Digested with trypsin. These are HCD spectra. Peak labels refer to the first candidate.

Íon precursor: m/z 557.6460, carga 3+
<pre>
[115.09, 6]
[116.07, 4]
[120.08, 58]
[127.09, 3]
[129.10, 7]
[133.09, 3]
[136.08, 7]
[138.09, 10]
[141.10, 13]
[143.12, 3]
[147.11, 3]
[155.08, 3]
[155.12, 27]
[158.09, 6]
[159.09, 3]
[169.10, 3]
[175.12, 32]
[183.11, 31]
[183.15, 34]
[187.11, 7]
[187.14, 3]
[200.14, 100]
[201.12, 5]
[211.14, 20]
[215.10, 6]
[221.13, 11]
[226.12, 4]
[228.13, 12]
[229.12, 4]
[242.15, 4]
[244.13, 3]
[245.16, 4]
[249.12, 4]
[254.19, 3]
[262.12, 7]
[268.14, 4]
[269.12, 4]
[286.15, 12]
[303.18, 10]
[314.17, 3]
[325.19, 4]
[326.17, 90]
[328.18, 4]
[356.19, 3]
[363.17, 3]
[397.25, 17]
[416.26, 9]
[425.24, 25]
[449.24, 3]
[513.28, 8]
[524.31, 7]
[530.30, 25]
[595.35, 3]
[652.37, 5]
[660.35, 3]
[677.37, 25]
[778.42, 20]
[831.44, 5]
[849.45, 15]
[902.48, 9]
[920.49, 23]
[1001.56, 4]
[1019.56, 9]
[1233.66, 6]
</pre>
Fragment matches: y1 at 175.12; y2 at 303.18; y3 at 416.26; y4 at 530.30; y5 at 677.37; y6 at 778.42; y7 at 849.45; y8 at 920.49; y9 at 1019.56; y11 at 1233.66; b2 at 228.13; b3 at 325.19; b6 at 652.37; y1-NH3 at 158.09; y2-NH3 at 286.15; y4-NH3 at 513.28; y5-NH3 at 660.35; y7-H2O at 831.44; y8-H2O at 902.48; y9-H2O at 1001.56; a2 at 200.14; int LP-CO at 183.15; int DV-CO at 187.11; int LD-CO at 201.12; int LP at 211.14; int DV at 215.10; int TF-CO at 221.13; int AAT-H2O at 226.12; int LD at 229.12; int LQ at 242.15; int AAT at 244.13; int TF at 249.12; int FN at 262.12; int DVV at 314.17; int PLD at 326.17; int LDV at 328.18; int NLQ at 356.19; int TFN at 363.17; int PLDV at 425.24; int PLDVV at 524.31; int PLDVVA at 595.35; imm. F at 120.08
Proposed peptides:
  NLPLDVVAATFNLQR	high
PTMs: none; Formula: C75H123N21O22; Calculated mass: 1669.9152 Da; Share of listed intensity explained: 80%; Bonds covered: 12 of 14; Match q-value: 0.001; Residues the ladder does not order: N1-L2, D5-V6